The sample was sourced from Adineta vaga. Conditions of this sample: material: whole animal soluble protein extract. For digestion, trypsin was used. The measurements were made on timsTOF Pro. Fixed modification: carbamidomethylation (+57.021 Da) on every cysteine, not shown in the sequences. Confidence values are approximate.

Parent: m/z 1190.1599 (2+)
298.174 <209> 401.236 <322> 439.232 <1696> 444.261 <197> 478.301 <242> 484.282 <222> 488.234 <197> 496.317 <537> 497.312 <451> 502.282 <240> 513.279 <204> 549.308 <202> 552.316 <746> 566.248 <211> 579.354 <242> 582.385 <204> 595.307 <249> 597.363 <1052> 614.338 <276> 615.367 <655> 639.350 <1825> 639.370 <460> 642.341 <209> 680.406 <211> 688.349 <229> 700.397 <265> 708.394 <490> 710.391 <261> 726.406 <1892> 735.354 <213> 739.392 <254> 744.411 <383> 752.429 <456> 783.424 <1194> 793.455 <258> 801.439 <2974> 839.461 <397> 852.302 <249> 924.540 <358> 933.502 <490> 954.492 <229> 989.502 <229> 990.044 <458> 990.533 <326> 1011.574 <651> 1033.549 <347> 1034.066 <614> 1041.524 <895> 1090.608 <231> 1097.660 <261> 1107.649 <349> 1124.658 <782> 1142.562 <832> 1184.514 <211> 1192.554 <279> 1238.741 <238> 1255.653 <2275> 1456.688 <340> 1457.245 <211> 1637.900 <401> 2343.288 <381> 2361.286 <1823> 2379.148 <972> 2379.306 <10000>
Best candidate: SILSITEGPLILTSDSLSLYTR
Assignment confidence: firm, 99%
Modified residues: none
Elemental formula: C106H179N25O36
Monoisotopic mass: 2378.2945 Da
Share of listed intensity explained: 69%
Backbone bonds with an ion: 16 of 21
Observed mass: 2378.305 Da
Peak assignments: y3 439.232, y4 552.316, y5 639.350, y6 752.429, y7 839.461, y8 954.492, y9 1041.524, y10 1142.562, y11 1255.653, y17++ 933.502, y18++ 990.044, y19++ 1033.549, b4 401.236, b6 615.367, b7 744.411, b8 801.439, b10 1011.574, b11 1124.658, b5-H2O 496.317, b6-H2O 597.363, b7-H2O 726.406, b8-H2O 783.424, prec 2379.306